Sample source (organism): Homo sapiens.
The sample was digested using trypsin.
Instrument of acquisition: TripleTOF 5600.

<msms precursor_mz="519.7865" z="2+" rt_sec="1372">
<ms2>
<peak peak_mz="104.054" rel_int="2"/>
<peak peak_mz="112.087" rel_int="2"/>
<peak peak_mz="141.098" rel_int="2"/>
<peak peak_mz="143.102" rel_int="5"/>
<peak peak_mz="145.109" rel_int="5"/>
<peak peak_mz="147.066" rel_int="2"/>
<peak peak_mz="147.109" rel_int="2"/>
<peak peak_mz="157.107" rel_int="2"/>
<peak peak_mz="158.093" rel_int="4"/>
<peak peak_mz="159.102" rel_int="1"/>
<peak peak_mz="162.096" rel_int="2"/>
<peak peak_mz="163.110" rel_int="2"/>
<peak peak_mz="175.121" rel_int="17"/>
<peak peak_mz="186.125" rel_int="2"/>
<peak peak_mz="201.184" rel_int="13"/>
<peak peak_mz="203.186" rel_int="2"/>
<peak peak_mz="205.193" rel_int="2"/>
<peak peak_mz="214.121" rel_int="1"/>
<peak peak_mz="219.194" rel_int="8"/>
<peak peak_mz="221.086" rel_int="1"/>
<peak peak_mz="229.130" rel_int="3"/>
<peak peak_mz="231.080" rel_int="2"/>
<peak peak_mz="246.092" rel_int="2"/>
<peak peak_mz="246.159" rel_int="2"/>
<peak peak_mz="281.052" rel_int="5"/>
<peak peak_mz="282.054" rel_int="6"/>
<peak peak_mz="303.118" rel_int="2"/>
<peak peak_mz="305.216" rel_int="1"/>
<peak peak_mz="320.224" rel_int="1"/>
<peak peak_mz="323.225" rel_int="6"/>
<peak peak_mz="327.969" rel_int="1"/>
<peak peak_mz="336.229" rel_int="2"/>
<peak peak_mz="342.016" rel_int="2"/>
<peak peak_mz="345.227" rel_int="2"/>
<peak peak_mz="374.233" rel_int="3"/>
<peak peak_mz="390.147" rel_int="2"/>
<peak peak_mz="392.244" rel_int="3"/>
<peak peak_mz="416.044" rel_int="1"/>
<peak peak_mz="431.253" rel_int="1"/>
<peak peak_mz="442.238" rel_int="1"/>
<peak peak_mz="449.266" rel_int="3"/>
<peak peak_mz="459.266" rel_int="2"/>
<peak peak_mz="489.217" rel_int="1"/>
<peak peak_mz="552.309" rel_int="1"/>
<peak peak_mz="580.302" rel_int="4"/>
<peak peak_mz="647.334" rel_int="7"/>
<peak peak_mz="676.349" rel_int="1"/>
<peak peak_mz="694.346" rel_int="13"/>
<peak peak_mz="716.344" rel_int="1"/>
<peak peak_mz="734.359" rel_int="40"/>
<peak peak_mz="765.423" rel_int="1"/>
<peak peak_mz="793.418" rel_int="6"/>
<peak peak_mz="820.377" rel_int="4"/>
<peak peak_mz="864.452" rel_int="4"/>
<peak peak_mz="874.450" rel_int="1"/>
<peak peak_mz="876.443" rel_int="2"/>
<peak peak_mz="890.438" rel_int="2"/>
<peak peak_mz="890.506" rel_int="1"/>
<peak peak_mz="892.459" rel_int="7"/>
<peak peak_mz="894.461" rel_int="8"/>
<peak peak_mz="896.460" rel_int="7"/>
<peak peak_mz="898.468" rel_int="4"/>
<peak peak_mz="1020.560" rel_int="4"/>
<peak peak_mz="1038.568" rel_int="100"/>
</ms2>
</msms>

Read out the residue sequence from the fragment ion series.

Precursor (2+) at m/z 519.7865: neutral mass 1037.558 Da.

From a start of water plus a proton (19.018), the y ions read from the C-terminal end:
y1 175.121: +156.103 = R
y2 246.159: +71.038 = A
y3 345.227: +99.068 = V
y4 459.266: +114.039 = N
y6 647.334: +188.068 = a gap that may be G + M, or S + T (this step gives no order)
Last y ion to MH+: 391.23 = S with the terminal +304.21

Starting from a proton (1.007), the b series reads from the N-terminus:
b1 392.244: +391.237 = S with the terminal +304.21
b2 449.266: +57.022 = G
b3 580.302: +131.036 = M
b4 694.346: +114.044 = N
b5 793.418: +99.072 = V
b6 864.452: +71.034 = A
Mass difference, last b ion to MH+ minus H2O: 156.10 = R

The peptide assignment is (+304.21)-SGMNVAR, for which the calculated mass is 1037.559 Da.

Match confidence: confident, 99%
Fragment matches:
Imm-M: 104.05
Imm-R-NH3: 112.09
y1-H2O: 157.11
y1-NH3: 158.09
y1: 175.12
y2-NH3: 229.13
y2: 246.16
y3: 345.23
b1: 392.24
b2-H2O: 431.25
y4-NH3: 442.24
b2: 449.27
y4: 459.27
a3: 552.31
b3: 580.30
y6: 647.33
b4-H2O: 676.35
b4: 694.35
a5: 765.42
b5: 793.42
b6: 864.45
precursor: 1038.57